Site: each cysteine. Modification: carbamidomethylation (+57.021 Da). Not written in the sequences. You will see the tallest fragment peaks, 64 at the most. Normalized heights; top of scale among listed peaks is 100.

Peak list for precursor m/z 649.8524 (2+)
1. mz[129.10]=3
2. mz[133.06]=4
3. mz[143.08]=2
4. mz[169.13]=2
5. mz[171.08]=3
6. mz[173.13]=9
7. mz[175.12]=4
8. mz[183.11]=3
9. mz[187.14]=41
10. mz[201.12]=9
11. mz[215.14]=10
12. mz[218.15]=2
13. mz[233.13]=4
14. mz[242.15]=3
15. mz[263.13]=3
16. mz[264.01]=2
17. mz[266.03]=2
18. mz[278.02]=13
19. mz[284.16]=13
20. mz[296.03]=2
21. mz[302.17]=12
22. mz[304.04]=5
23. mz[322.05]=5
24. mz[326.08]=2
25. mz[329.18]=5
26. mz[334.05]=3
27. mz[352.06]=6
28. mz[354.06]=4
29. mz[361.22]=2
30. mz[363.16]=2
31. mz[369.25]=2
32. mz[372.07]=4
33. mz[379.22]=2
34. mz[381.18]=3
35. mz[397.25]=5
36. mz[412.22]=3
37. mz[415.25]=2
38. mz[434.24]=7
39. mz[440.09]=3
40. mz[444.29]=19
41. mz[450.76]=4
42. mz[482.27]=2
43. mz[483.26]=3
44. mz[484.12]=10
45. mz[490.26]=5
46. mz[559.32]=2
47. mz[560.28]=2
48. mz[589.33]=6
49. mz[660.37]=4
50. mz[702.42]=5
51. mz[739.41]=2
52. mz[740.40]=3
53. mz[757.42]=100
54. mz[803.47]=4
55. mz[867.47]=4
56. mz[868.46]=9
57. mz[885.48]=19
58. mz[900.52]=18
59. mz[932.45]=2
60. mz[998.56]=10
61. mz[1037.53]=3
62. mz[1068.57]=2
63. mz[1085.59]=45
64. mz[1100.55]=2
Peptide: VVPADDLLTEAR
Assignment confidence: 0.90
Runners-up: nothing close
Mods: none | Monoisotopic mass: 1297.6878 Da | Precursor mass error: +1.9 ppm | Explained intensity: 4% | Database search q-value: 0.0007 | Taxon: Mycobacterium tuberculosis
Fragment annotation:
175.12 y1
482.27 b5
589.33 y5
702.42 y6
932.45 y8
1100.55 y10
Probably mixed in: TISLQPTDGLVR (2+, m/z 650.37): b2 215.14, b3 302.17, b4 415.25, y4 444.29, y5 559.32, y6 660.37, y7 757.42, y8 885.48, y9 998.56, y10 1085.59

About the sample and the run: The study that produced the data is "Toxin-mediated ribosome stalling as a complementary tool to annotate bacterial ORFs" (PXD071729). Sample organism: Mycobacterium tuberculosis H37Rv. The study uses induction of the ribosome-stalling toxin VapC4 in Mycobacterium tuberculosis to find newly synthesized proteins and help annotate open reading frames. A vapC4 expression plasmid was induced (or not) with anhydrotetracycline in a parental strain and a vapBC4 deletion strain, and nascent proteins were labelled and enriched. For digestion, trypsin was used. Instrument used: Orbitrap Eclipse.